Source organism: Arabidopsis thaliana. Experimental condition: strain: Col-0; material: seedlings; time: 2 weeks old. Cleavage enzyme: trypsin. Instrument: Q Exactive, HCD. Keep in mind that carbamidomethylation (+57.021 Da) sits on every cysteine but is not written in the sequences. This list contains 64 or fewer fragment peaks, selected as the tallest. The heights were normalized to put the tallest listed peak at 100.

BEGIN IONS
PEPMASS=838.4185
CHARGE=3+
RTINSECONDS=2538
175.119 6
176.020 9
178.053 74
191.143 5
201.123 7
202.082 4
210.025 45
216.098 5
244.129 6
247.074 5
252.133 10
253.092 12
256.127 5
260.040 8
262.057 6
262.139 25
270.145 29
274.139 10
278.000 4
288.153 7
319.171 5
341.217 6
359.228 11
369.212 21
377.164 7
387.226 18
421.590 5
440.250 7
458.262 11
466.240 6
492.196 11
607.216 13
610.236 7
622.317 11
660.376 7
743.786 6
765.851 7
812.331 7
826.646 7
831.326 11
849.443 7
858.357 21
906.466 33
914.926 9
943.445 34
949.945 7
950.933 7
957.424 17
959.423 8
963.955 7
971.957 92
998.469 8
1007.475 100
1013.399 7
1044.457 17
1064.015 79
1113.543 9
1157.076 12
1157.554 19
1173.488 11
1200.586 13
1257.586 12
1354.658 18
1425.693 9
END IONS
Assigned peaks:
* 175.119 = y1
* 622.317 = y6
* 849.443 = y9
* 906.466 = y10
* 1354.658 = y14
* 1425.693 = y15
* 914.926 = y18 2+
* 943.445 = y19 2+
* 971.957 = y20 2+
* 1007.475 = y21 2+
* 1064.015 = y22 2+
* 1113.543 = y23 2+
* 1157.076 = y24 2+
* 1200.586 = y25 2+
* 201.123 = b2
* 288.153 = b3
* 387.226 = b4
* 998.469 = y21-H2O 2+
* 270.145 = b3-H2O
* 369.212 = b4-H2O
* 359.228 = a4
* 202.082 = internal-GGS
* 256.127 = internal-APS
* 274.139 = internal-SSV
* 341.217 = internal-VLAG
Best hit: ISSVLAGGSCRAPSTYGGGLSVSSSR (prob. 99%)
Calculated monoisotopic mass: 2512.2340 Da
Share of listed intensity explained: 55%
Bond coverage: 14 of 25
Protein: Keratin, type I cytoskeletal 14 (KRT14, P02533)
Protein positions: 31-56
Species: Homo sapiens
Measured neutral mass: 2512.234 Da